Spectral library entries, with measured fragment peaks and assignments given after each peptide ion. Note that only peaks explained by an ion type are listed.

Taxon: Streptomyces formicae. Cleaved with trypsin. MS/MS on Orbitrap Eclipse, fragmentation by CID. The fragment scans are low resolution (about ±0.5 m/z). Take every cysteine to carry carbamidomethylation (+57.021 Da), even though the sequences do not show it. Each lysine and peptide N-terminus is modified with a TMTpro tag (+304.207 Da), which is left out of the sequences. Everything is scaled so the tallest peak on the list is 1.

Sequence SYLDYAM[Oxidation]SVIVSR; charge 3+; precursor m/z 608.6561
<peaks>
> 1017.51[0.123] [b6]
> 947.50[0.053] [b5 13C]
> 946.51[0.173] [b5]
> 879.46[0.047] [y8 13C]
> 878.53[0.108] [y8]
> 860.53[0.048] [y8-H2O]
> 825.44[0.112] [b12(2+)]
> 808.45[0.085] [y7 13C]
> 807.46[0.310] [y7]
> 789.43[0.105] [y7-H2O]
> 781.91[0.468] [b11(2+)]
> 732.40[0.556] [b10(2+)]
> 675.87[0.271] [b9(2+)]
> 666.79[0.905] [b9-H2O(2+)]
> 661.43[0.087] [y6 13C]
> 660.43[0.382] [y6]
> 626.36[0.151] [b8(2+) or y11-H2O(2+)]
> 617.32[0.256] [b8-H2O(2+)]
> 582.75[0.515] [b7(2+)]
> 573.86[0.138] [b7-H2O(2+)]
> 573.35[0.191] [y5]
> 556.29[0.074] [y5-NH3]
> 521.34[0.115] [y9(2+)]
> 512.28[0.063] [y9-H2O(2+)]
> 509.30[0.515] [b6(2+)]
> 475.28[0.147] [y4 13C]
> 474.29[1.000] [y4]
> 439.77[0.102] [y8(2+)]
> 430.82[0.086] [y8-H2O(2+)]
> 404.25[0.099] [y7(2+)]
> 362.16[0.043] [y3 13C]
> 361.21[0.414] [y3]
> 262.14[0.277] [y2]
</peaks>
P(correct): 0.99

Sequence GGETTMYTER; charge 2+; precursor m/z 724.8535
<peaks>
> 1275.59[0.196] [b9 13C]
> 1274.58[0.788] [b9]
> 1256.56[0.213] [b9-H2O]
> 1145.56[0.220] [b8]
> 1087.52[0.179] [y9]
> 1045.47[0.099] [b7 13C]
> 1044.50[0.513] [b7]
> 1030.38[0.102] [y8]
> 902.40[0.096] [y7 13C]
> 901.39[0.289] [y7]
> 881.43[0.554] [b6]
> 750.37[0.244] [b5]
> 732.40[0.156] [b5-H2O]
> 715.76[1.000] [prec-H2O(2+)]
> 649.30[0.104] [b4]
> 568.28[0.104] [y4]
> 551.24[0.116] [y4-NH3]
> 548.28[0.381] [b3]
> 362.18[0.144] [b1]
</peaks>
P(correct): 0.99

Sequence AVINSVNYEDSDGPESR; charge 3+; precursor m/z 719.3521
<peaks>
> 1268.52[0.466] [y11]
> 1154.51[0.131] [y10]
> 991.37[0.204] [y9]
> 888.48[0.193] [b6]
> 862.28[0.429] [y8]
> 705.41[0.157] [b10(2+)]
> 647.92[0.235] [b9(2+)]
> 634.76[0.165] [y11(2+)]
> 588.40[0.455] [b3]
> 582.93[1.000] [b8(2+)]
> 560.35[0.159] [a3]
> 545.23[0.523] [y5]
> 475.34[0.145] [b2]
> 376.23[0.135] [b1]
</peaks>
P(correct): 0.99

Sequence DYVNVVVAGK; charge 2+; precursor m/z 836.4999
<peaks>
> 1253.80[0.109] [y9 13C]
> 1252.79[0.500] [y9]
> 1221.59[0.134] [b9]
> 1165.65[0.084] [b8 13C]
> 1164.63[0.777] [b8]
> 1094.56[0.105] [b7 13C]
> 1093.60[0.948] [b7]
> 1089.72[0.141] [y8]
> 995.47[0.158] [b6 13C]
> 994.52[1.000] [b6]
> 991.62[0.094] [y7 13C]
> 990.70[0.573] [y7]
> 973.70[0.043] [y7-NH3]
> 896.40[0.078] [b5 13C]
> 895.50[0.783] [b5]
> 876.59[0.162] [y6]
> 867.50[0.065] [a5]
> 827.49[0.290] [prec-H2O(2+)]
> 797.41[0.058] [b4 13C]
> 796.42[0.306] [b4]
> 779.36[0.044] [b4-NH3]
> 777.51[0.645] [y5]
> 682.40[0.500] [b3]
> 679.29[0.101] [y4 13C]
> 678.42[0.759] [y4]
> 654.32[0.058] [a3]
> 583.37[0.211] [b2]
> 579.38[0.876] [y3]
> 508.34[0.619] [y2]
> 451.27[0.151] [y1]
> 420.26[0.391] [b1]
</peaks>
P(correct): 0.99

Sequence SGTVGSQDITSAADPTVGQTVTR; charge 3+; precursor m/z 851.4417
<peaks>
> 1594.76[0.216] [b14]
> 1480.76[0.095] [b13 13C]
> 1479.68[0.092] [b13]
> 1302.61[0.089] [y13]
> 1251.60[0.113] [b10 13C]
> 1250.58[0.128] [b10]
> 1216.78[0.081] [y12 13C]
> 1215.62[0.092] [y12]
> 1190.04[0.090] [b22(2+)]
> 1150.55[0.193] [b9 13C]
> 1149.61[0.256] [b9]
> 1144.58[0.510] [y11]
> 1139.47[0.127] [b21(2+)]
> 1130.02[0.089] [b21-H2O(2+)]
> 1089.97[0.119] [b20(2+)]
> 1074.53[0.505] [y10 13C]
> 1073.52[0.733] [y10]
> 1039.49[0.087] [b19(2+)]
> 1036.50[0.090] [b8]
> 975.48[0.123] [b18(2+)]
> 959.52[0.649] [y9 13C]
> 958.51[1.000] [y9]
> 946.42[0.181] [b17(2+)]
> 937.45[0.305] [b17-H2O(2+)]
> 798.40[0.124] [b14(2+)]
> 788.78[0.080] [b14-H2O(2+)]
> 760.46[0.170] [y7]
> 740.35[0.525] [b13(2+)]
> 705.34[0.101] [b12(2+)]
> 695.84[0.785] [b12-H2O(2+)]
> 662.35[0.367] [y6 13C]
> 661.35[0.906] [y6]
> 660.33[0.204] [b11-H2O(2+)]
> 651.91[0.238] [y13(2+)]
> 649.42[0.202] [b4]
> 625.81[0.348] [b10(2+)]
> 604.35[0.130] [y5]
> 575.24[0.360] [b9(2+)]
> 479.76[0.164] [y9(2+)]
> 476.26[0.230] [y4]
> 276.13[0.082] [y2]
</peaks>
P(correct): 0.99

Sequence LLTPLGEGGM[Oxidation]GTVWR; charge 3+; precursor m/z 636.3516
<peaks>
> 1065.41[0.394] [y10]
> 1028.66[0.211] [b7]
> 899.58[0.177] [b6]
> 879.44[0.484] [y8]
> 843.53[0.175] [b5 13C]
> 842.57[0.539] [b5]
> 823.32[0.155] [y7 13C]
> 822.42[0.441] [y7]
> 765.32[0.751] [y6]
> 724.40[0.491] [b12(2+)]
> 715.42[0.345] [b12-H2O(2+)]
> 619.19[0.419] [y5 13C]
> 618.32[0.868] [y5]
> 614.37[0.630] [b3-H2O]
> 572.30[1.000] [b9(2+)]
> 562.88[0.867] [b9-H2O(2+)]
> 543.31[0.409] [b8(2+) or y4-H2O]
> 533.19[0.429] [y10(2+)]
> 531.36[0.481] [b2]
> 514.76[0.330] [b7(2+)]
> 460.25[0.349] [y3]
> 440.17[0.166] [y8(2+)]
> 361.16[0.831] [y2]
</peaks>
P(correct): 0.99